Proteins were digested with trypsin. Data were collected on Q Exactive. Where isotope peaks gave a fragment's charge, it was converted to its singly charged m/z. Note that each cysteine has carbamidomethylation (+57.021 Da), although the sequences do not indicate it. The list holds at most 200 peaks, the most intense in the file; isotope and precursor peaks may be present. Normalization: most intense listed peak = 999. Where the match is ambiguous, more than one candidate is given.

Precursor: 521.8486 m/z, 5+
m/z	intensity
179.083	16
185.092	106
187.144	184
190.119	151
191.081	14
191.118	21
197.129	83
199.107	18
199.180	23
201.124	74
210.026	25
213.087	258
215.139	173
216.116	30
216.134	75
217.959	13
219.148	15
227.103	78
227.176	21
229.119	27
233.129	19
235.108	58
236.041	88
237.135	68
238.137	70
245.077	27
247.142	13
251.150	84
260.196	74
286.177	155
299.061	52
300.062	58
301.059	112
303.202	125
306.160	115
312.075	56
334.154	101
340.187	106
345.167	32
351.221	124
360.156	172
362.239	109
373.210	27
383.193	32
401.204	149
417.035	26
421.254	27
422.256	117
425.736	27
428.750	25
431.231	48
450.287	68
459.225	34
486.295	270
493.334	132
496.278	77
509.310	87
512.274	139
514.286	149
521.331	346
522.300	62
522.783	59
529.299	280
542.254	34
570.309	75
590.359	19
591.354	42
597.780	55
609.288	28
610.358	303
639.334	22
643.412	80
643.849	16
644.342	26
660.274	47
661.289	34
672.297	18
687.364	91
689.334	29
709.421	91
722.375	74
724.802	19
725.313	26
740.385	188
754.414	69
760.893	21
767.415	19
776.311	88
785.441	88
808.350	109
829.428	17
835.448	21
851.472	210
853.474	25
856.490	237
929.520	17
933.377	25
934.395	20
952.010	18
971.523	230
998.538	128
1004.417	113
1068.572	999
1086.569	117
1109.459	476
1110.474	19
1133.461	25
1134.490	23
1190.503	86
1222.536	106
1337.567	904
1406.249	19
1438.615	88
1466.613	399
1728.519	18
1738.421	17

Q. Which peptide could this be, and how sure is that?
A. FWAHEHWDLDEAPDFVTFSKK
Assignment confidence: very high, 99%

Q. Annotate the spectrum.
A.
* 362.239 = y3
* 509.310 = y4
* 610.358 = y5
* 709.421 = y6
* 856.490 = y7
* 428.750 = y7++
* 971.523 = y8
* 1068.572 = y9
* 570.309 = y10++
* 334.154 = b2
* 542.254 = b4
* 808.350 = b6
* 1109.459 = b8
* 1222.536 = b9
* 1337.567 = b10
* 1466.613 = b11
* 740.385 = y13-NH3++
* 660.274 = b10-H2O++
* 724.802 = b11-H2O++
* 306.160 = a2
* 1438.615 = a11
* 185.092 = internal PD-CO
* 201.124 = internal VT
* 213.087 = internal PD
* 216.134 = internal SK
* 219.148 = internal FV-CO
* 229.119 = internal DL
* 235.108 = internal FS
* 245.077 = internal DE
* 247.142 = internal FV
* 360.156 = internal PDF
* 459.225 = internal PDFV

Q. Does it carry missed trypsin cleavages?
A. The sequence shows 1: after K20.

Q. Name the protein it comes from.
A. Uncharacterized protein (NEMVEDRAFT_v1g137575, A7SY55), residues 18 to 38.